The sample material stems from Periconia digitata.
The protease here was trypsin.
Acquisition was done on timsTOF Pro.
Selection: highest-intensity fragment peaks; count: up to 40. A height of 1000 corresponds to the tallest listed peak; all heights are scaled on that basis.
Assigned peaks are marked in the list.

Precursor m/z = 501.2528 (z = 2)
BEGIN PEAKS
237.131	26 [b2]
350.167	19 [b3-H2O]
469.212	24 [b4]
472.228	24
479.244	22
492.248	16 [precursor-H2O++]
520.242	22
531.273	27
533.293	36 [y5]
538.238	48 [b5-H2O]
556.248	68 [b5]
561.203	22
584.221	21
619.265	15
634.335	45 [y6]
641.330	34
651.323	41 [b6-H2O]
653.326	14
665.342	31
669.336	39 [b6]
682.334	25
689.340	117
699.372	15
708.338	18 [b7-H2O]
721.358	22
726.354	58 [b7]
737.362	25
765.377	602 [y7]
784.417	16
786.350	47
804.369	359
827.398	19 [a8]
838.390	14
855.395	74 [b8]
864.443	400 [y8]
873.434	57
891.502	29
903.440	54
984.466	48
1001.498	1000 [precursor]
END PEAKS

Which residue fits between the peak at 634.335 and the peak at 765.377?
The gap comes to 131.042. The residue that fits is methionine (M), residue mass 131.040.

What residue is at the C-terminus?
K, lysine.

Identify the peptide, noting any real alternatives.
HVMTSIGEK (confidence 99%)

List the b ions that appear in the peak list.
b2, b4, b5, b6, b7 and b8.

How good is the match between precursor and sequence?
Referenced to the computed m/z of 501.2579, the error is -10.1 ppm.

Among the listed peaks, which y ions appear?
y5, y6, y7 and y8.